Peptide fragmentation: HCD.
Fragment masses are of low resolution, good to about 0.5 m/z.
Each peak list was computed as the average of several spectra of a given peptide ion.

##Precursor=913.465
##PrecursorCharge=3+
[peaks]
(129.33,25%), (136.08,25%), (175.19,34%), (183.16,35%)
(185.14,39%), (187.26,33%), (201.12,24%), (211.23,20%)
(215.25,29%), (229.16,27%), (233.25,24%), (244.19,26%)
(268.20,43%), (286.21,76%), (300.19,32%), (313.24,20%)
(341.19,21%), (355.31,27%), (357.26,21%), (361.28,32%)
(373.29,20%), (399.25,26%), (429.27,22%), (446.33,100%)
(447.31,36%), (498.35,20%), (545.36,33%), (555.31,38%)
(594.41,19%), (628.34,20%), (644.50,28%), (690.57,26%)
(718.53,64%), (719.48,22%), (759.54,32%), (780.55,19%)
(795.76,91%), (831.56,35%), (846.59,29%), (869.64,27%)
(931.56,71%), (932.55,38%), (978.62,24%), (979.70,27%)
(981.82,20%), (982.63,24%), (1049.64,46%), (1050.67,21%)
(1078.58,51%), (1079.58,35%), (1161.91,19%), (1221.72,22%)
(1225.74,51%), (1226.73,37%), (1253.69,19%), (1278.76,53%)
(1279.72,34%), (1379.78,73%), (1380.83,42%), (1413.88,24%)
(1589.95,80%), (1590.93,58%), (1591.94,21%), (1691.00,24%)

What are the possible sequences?
TTTISC(+57.02)LTGITPITGGDAFIYGHSVR
P(correct): 0.99
Could also be: none

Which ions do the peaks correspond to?
175.19 y1; 361.28 y3; 498.35 y4; 555.31 y5; 718.53 y6; 831.56 y7; 978.62 y8; 1049.64 y9; 1221.72 y11; 1278.76 y12; 1379.78 y13; 690.57 y13²⁺; 1589.95 y15; 795.76 y15²⁺; 1691.00 y16; 981.82 y19²⁺; 1161.91 y22²⁺; 759.54 b15²⁺; 185.14 b2-H2O; 286.21 b3-H2O; 399.25 b4-H2O; 136.08 immonium Y; 719.48 y6+i; 1050.67 y9+i; 1279.72 y12+i; 1380.83 y13+i; 1590.93 y15+i

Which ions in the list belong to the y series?
y1, y3, y4, y5, y6, y7, y8, y9, y11, y12, y13, y15, y16, y19 and y22.

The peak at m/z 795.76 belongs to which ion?
The peak at m/z 795.76 is the ion y15²⁺, which here means the last 15 residues (PITGGDAFIYGHSVR), charge 2+.

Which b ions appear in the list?
b15.